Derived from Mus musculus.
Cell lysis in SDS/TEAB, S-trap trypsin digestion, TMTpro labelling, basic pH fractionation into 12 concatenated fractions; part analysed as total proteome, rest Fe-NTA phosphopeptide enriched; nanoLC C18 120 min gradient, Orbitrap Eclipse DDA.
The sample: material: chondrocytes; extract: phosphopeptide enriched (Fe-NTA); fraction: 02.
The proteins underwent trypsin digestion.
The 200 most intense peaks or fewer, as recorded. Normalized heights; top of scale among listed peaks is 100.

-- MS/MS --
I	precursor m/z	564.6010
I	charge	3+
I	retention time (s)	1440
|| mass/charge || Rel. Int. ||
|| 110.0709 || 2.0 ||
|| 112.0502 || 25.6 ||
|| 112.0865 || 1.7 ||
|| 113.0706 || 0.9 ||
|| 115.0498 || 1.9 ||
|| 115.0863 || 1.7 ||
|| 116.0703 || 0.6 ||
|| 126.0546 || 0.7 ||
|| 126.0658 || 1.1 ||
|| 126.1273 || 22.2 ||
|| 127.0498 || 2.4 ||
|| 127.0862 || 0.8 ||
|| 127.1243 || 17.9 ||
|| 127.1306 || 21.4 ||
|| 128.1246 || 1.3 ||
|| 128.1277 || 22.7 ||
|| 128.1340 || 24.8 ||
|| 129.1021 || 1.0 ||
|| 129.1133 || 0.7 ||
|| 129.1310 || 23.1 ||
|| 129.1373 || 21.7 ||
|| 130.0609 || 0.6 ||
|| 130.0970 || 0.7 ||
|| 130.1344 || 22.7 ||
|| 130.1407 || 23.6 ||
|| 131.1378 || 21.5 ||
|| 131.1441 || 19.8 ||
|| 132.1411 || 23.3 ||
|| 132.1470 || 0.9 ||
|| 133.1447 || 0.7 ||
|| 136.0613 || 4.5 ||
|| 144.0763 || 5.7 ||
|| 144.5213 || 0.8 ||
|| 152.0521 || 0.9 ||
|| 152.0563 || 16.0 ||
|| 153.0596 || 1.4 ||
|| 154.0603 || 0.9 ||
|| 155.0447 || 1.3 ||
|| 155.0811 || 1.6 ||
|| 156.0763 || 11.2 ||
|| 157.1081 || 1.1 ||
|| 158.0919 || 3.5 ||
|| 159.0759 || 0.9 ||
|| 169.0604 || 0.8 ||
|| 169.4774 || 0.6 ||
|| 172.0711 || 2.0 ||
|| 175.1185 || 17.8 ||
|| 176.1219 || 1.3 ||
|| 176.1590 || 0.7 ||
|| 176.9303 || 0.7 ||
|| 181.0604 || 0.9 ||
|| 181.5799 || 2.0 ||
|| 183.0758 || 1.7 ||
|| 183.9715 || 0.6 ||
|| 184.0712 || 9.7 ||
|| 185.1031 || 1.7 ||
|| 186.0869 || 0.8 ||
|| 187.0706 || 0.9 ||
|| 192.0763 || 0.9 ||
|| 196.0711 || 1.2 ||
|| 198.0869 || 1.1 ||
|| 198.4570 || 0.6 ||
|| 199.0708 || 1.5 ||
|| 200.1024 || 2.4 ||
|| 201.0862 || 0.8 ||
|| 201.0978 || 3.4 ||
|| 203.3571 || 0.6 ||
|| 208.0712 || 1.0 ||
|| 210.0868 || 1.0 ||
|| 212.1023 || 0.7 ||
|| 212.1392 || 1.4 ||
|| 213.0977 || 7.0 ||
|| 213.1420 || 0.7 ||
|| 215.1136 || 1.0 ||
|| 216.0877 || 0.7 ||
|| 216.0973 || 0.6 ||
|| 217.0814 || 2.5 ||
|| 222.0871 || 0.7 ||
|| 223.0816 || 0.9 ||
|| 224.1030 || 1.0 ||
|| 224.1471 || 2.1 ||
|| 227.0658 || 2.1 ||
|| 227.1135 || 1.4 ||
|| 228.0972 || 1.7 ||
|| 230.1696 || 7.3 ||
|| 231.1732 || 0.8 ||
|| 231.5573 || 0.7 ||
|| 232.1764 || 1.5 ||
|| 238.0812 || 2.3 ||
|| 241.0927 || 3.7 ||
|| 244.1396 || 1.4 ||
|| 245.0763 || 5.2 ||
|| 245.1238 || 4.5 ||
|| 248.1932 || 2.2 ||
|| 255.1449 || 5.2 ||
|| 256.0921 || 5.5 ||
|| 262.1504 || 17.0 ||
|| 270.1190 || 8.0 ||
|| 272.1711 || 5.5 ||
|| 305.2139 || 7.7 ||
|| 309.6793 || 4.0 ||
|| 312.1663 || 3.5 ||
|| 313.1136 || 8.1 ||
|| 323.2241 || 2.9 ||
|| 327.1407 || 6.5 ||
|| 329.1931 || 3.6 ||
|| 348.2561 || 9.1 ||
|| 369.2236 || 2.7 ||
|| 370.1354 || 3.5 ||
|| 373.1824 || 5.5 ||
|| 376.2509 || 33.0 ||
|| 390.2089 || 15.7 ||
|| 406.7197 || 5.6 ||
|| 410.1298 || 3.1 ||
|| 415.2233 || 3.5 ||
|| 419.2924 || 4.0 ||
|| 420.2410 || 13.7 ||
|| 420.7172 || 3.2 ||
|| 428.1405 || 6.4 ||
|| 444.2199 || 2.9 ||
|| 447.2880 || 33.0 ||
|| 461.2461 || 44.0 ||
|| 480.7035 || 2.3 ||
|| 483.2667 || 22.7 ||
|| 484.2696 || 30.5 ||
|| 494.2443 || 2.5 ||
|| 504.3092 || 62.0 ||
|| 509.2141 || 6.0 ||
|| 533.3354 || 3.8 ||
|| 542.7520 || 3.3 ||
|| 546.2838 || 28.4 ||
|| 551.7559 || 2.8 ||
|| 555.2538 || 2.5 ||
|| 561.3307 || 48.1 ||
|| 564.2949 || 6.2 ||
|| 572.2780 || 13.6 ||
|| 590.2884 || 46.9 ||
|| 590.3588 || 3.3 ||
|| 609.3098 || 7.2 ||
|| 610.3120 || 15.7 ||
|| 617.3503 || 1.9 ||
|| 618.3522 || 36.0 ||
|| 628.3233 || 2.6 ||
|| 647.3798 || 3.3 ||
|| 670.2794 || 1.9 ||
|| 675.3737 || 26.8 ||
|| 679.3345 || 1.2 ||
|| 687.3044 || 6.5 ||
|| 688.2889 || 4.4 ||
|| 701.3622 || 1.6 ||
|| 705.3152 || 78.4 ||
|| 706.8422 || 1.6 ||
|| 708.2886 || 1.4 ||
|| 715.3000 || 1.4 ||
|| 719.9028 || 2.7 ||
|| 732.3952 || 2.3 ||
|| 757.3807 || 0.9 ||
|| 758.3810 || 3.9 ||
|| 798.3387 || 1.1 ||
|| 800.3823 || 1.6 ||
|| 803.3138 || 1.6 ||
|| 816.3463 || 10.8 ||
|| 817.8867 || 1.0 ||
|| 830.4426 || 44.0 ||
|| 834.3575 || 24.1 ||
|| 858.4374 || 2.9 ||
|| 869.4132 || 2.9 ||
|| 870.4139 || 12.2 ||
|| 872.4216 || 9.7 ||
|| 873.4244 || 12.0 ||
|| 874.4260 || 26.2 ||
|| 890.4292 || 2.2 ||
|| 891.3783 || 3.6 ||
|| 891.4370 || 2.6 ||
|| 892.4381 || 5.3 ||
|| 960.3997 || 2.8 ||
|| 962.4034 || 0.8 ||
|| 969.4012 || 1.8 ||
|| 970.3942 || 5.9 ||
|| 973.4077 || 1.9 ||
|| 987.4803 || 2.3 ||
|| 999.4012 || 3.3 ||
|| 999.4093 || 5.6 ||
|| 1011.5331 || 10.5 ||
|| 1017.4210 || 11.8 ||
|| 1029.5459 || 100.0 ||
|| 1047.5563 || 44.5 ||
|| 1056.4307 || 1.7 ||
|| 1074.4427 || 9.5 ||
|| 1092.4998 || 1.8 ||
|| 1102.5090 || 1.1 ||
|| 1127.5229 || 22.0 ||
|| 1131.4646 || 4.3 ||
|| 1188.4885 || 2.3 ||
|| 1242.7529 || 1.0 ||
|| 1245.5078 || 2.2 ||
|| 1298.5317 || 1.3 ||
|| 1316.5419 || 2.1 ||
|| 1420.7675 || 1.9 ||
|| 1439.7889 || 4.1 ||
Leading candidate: [+304.2071]-AAGGGGGS[-18.0106]GEDEAQSR, 90%
Molecular formula: C60[13C]7H107N21[15N]2O28 | Calculated monoisotopic mass: 1690.7831 Da | Share of listed intensity explained: 61% | Bonds covered: 15 of 15 | Neutral mass: 1690.781 Da | Stretches of unproven order: none
Assigned peaks:
  112.0865 R-NH3 immonium
  115.0498 internal GG
  126.1273 reporter ion
  127.0498 internal GS[-18.0106]
  127.1243 reporter ion
  127.1306 reporter ion
  128.1246 reporter ion
  128.1277 reporter ion
  128.1340 reporter ion
  129.1133 R immonium
  129.1310 reporter ion
  129.1373 reporter ion
  130.1344 reporter ion
  130.1407 reporter ion
  131.1378 reporter ion
  131.1441 reporter ion
  132.1411 reporter ion
  132.1470 reporter ion
  133.1447 reporter ion
  157.1081 y1-H2O
  158.0919 y1-NH3
  159.0759 internal GE-CO
  169.0604 internal GE-H2O
  172.0711 internal GGG
  175.1185 y1
  176.1219 y1 M+1
  183.0758 internal EA-H2O
  184.0712 internal GGS[-18.0106]
  186.0869 internal AGG
  187.0706 internal GE
  198.0869 internal QS-H2O
  200.1024 internal AQ
  201.0862 internal EA
  216.0973 internal QS
  217.0814 internal ED-CO
  227.0658 internal ED-H2O
  238.0812 internal S[-18.0106]GE-H2O
  241.0927 internal GGGS[-18.0106]
  244.1396 y2-H2O
  245.0763 internal ED
  245.1238 y2-NH3
  256.0921 internal S[-18.0106]GE
  262.1504 y2
  305.2139 whole tag
  313.1136 internal GS[-18.0106]GE
  348.2561 a1
  373.1824 y3-NH3
  376.2509 b1
  390.2089 y3
  419.2924 a2
  444.2199 y4-NH3
  447.2880 b2
  461.2461 y4
  480.7035 y9++
  504.3092 b3
  509.2141 y10++
  533.3354 a4
  561.3307 b4
  572.2780 y5-H2O
  590.2884 y5
  590.3588 a5
  618.3522 b5
  647.3798 a6
  675.3737 b6
  687.3044 y6-H2O
  688.2889 y6-NH3
  705.3152 y6
  732.3952 b7
  816.3463 y7-H2O
  830.4426 a9
  834.3575 y7
  858.4374 b9
  891.3783 y8
  960.3997 y9
  987.4803 b10
  999.4093 y10-H2O
  1017.4210 y10
  1056.4307 y11-H2O
  1074.4427 y11
  1102.5090 b11
  1131.4646 y12
  1188.4885 y13
  1245.5078 y14
  1298.5317 y15-H2O
  1316.5419 y15